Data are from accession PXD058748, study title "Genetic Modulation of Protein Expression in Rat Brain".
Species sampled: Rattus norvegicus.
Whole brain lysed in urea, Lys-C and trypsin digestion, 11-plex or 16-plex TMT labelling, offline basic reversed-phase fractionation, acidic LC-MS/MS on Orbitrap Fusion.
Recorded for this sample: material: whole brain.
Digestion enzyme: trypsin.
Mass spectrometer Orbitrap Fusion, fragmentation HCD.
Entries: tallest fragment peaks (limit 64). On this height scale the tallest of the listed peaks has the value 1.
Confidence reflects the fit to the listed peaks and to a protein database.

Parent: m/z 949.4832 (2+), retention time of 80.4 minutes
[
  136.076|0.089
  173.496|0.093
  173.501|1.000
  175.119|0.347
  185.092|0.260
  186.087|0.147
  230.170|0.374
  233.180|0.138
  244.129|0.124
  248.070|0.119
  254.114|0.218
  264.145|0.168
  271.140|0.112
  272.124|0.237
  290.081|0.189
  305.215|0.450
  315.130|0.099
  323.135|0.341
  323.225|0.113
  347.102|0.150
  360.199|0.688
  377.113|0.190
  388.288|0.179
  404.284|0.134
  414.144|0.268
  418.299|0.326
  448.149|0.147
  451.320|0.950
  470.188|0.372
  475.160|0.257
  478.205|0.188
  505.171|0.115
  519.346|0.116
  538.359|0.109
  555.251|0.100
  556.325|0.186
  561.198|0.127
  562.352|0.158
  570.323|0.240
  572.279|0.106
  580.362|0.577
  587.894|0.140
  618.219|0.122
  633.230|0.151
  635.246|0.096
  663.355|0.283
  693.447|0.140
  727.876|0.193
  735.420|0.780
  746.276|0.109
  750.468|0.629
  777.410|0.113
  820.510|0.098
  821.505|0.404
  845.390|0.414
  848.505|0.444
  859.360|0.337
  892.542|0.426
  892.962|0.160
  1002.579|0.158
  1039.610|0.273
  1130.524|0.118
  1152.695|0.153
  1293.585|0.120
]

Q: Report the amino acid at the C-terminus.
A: Lysine [K].

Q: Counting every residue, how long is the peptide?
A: Number of residues: 15.

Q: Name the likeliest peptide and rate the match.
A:
- (+42.01)-AASC(+57.02)EGQLFAAGIEK(+304.21) [near certain]

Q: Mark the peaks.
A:
| m/z | ion |
|---|---|
| 185.092 | b2 |
| 244.129 | a3 |
| 254.114 | b3-H2O |
| 272.124 | b3 |
| 305.215 | tag ion |
| 315.130 | int(EGQ) |
| 347.102 | int(C(+57.02)EG) |
| 377.113 | int(SC(+57.02)E) |
| 414.144 | b4-H2O |
| 448.149 | int(ASC(+57.02)E) |
| 451.320 | y1 |
| 475.160 | int(C(+57.02)EGQ) |
| 561.198 | b5 |
| 562.352 | y2-H2O |
| 580.362 | y2 |
| 618.219 | b6 |
| 693.447 | y3 |
| 746.276 | b7 |
| 750.468 | y4 |
| 821.505 | y5 |
| 859.360 | b8 |
| 892.542 | y6 |
| 892.962 | y14^2 |
| 1039.610 | y7 |
| 1152.695 | y8 |

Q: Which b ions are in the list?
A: b2, b3, b5, b6, b7 and b8.

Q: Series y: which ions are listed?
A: y1, y2, y3, y4, y5, y6, y7, y8 and y14.

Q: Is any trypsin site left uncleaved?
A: None.